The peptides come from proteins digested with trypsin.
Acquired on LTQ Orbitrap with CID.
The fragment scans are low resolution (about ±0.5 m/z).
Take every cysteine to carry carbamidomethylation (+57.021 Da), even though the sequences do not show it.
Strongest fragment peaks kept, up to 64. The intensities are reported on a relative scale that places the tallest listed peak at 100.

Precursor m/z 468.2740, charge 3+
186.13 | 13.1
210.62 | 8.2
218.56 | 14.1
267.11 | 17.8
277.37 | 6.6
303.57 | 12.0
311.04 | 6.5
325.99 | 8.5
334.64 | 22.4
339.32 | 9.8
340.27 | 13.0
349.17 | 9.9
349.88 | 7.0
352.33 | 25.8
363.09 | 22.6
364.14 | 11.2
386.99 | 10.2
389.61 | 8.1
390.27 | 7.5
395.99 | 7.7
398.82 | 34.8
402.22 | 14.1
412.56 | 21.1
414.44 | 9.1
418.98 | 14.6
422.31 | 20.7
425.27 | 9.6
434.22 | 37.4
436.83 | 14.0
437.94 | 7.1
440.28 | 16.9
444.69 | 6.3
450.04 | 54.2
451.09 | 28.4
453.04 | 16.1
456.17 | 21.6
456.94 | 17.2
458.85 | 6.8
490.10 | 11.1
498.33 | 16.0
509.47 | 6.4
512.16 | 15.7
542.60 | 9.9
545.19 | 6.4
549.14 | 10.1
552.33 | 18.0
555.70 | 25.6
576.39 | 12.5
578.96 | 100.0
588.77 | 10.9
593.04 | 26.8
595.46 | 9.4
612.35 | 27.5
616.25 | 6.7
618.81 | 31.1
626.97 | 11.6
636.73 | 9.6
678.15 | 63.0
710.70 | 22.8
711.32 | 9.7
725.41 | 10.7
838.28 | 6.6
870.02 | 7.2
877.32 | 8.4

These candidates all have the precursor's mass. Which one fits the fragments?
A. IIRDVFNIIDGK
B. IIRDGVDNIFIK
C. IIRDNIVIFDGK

Final answer: C, IIRDNIVIFDGK.

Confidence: near certain, 98%
Peak assignments:
* 578.96 = y_5
* 678.15 = y_6 +V
* 395.99 = y_7++ +I
* 453.04 = y_8++ +N
* 588.77 = y_10++ +RD
* 498.33 = b_4
* 612.35 = b_5 +N
* 725.41 = b_6 +I
* 363.09 = b_6++